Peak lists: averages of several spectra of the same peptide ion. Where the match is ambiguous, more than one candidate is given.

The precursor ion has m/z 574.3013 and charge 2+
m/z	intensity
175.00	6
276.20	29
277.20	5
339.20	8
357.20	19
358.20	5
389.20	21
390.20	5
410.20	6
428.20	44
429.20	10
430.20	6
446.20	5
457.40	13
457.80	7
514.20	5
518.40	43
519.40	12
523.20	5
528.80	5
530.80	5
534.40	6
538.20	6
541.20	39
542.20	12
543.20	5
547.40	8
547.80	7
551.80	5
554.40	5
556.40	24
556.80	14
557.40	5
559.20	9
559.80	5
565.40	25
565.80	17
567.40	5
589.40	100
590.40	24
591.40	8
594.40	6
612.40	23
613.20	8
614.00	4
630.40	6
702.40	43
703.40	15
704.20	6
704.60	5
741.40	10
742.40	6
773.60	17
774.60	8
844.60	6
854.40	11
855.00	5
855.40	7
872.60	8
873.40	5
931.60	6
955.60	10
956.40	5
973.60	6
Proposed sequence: ESSAALAELTR
Posterior probability: 0.99
Also possible: nothing close
Molecular formula: C47H82N14O19
Matched intensity: 73%
Marked peaks:
175.00	6	y1
276.20	29	y2 or a3
277.20	5	none
339.20	8	none
357.20	19	b4-18
358.20	5	b4-18+i
389.20	21	y3
390.20	5	y3+i
410.20	6	none
428.20	44	b5-18
429.20	10	b5-18+i
430.20	6	none
446.20	5	b5
457.40	13	y9-18^2
457.80	7	none
514.20	5	none
518.40	43	y4
519.40	12	y4+i
523.20	5	none
528.80	5	none
530.80	5	none
534.40	6	none
538.20	6	none
541.20	39	b6-18
542.20	12	b6-18+i
543.20	5	none
547.40	8	none
547.80	7	none
551.80	5	none
554.40	5	none
556.40	24	none
556.80	14	none
557.40	5	none
559.20	9	b6
559.80	5	none
565.40	25	precursor-18^2
565.80	17	none
567.40	5	none
589.40	100	y5
590.40	24	y5+i
591.40	8	none
594.40	6	none
612.40	23	b7-18
613.20	8	none
614.00	4	none
630.40	6	b7
702.40	43	y6
703.40	15	y6+i
704.20	6	none
704.60	5	none
741.40	10	b8-18
742.40	6	b8-18+i
773.60	17	y7
774.60	8	y7+i
844.60	6	none
854.40	11	b9-18
855.00	5	none
855.40	7	none
872.60	8	b9
873.40	5	b9+i
931.60	6	y9
955.60	10	b10-18
956.40	5	b10-18+i
973.60	6	b10

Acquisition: The sample was prepared from Danio rerio. The fragments were produced by CID. Low-resolution MS/MS; allow 0.5 m/z on fragment masses.